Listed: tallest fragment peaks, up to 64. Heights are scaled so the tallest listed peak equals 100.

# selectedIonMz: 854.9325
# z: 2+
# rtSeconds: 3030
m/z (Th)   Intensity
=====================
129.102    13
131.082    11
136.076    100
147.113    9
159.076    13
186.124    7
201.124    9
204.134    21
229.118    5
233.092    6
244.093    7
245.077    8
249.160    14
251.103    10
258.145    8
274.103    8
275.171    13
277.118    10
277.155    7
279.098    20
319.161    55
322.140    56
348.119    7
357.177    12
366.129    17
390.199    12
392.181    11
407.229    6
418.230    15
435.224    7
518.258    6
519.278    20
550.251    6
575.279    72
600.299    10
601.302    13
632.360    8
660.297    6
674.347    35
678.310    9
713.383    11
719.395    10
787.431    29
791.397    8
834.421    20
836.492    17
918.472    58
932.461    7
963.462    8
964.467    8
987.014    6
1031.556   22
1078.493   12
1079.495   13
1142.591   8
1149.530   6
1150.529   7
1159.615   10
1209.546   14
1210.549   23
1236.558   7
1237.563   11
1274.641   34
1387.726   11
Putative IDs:
#1 SAYIDQIMLVGQDQK: 0.99
PTMs: none
Calculated monoisotopic mass: 1707.8502 Da
Bonds covered: 13 of 14
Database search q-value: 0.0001
Protein: Long-chain-fatty-acid CoA ligase (slr1609, P73004)
Measured neutral mass: 1707.850 Da
Stretches of unproven order: S1-A2
Fragment annotation:
147.113,y1 +K
275.171,y2 +Q
390.199,y3 +D
518.258,y4 +Q
575.279,y5 +G
674.347,y6 +V
787.431,y7 +L
918.472,y8 +M
1031.556,y9 +I
1159.615,y10 +Q
1274.641,y11 +D
1387.726,y12 +I
159.076,b2 +SA
322.140,b3 +Y
435.224,b4 +I
550.251,b5 +D
678.310,b6 +Q
791.397,b7 +I
129.102,y1-H2O
258.145,y2-NH3
1142.591,y10-NH3
660.297,b6-H2O
131.082,a2
407.229,a4
201.124,int ID-CO
229.118,int ID
244.093,int DQ
249.160,int YI-CO
277.155,int YI
357.177,int IDQ
392.181,int YID
136.076,imm(Y)

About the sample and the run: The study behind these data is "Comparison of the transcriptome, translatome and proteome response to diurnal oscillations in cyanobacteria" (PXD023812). Organism of origin: Synechocystis sp. PCC 6803 substr. GT-I. Conditions of this sample: strain: PCC 6803 substrain GT-I; material: cells; medium: BG-11; setting: turbidostat photobioreactor, artificial day-night light regime, 7% CO2. Digestion: trypsin. Spectra were acquired by HCD fragmentation; the instrument was Q Exactive HF.